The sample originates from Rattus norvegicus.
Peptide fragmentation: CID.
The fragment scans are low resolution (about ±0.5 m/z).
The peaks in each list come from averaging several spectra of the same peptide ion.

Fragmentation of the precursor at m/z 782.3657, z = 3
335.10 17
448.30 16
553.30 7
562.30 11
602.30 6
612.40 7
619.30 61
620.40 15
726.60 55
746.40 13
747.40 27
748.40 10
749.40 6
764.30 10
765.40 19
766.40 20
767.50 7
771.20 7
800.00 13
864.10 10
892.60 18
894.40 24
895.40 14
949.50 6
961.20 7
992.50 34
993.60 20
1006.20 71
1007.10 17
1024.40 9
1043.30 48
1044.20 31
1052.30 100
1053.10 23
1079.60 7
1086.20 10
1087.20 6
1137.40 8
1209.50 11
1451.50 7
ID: NQPEPTVEEIENAFQGNLC[Carbamidomethyl]R
Match probability: 99%
Formula: C98H153N29O36S; Share of listed intensity explained: 62%; From protein: Xanthine dehydrogenase/oxidase (Xdh, P22985); Residues: 129-148; Residues the ladder does not order: N1-Q2, P3-V7, I10-E11, N12-A13
Annotated peaks: y2 (335.10) | y3 (448.30) | y4 (562.30) | y5 (619.30) | y6 (747.40) | y7 (894.40) | y9 (1079.60) | y18++ (1052.30) | b7 (766.40) | b9 (1024.40) | b13++ (726.60) | b14++ (800.00) | b15++ (864.10) | b16++ (892.60) | b17++ (949.50) | b18++ (1006.20) | b19++ (1086.20) | y5-NH3 (602.30) | y5 isotope (620.40) | b7 isotope (767.50)